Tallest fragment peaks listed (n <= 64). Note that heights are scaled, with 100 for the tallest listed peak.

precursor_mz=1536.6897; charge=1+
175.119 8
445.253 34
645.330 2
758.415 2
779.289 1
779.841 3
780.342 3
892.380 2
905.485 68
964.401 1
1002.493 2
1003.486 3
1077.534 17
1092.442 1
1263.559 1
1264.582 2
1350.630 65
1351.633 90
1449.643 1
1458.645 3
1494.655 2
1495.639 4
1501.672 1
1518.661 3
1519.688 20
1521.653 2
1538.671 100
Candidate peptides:
  ADSGEGDFLAEGGGVR, 0.90
PTMs: none
Monoisotopic mass: 1535.6852 Da
Error: -1.8 ppm
Intensity explained: 66%
Bond coverage: 7 of 15
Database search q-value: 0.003
Source protein: Fibrinogen alpha chain (FGA, P02671)
Organism: Homo sapiens
Residues whose order the peaks leave open: A1-D2, S3-E5, G6-D7, A10-E11, G12-V15
Assigned peaks:
y1 175.119
y5 445.253
y7 645.330
y8 758.415
b8 779.289
y9 905.485
y10-H2O 1002.493
y10-NH3 1003.486
y11 1077.534
b11 1092.442
y14 1350.630
y14 13C 1351.633

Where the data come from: organism=Homo sapiens. No protease was used to prepare these peptides. These spectra were measured on Q Exactive.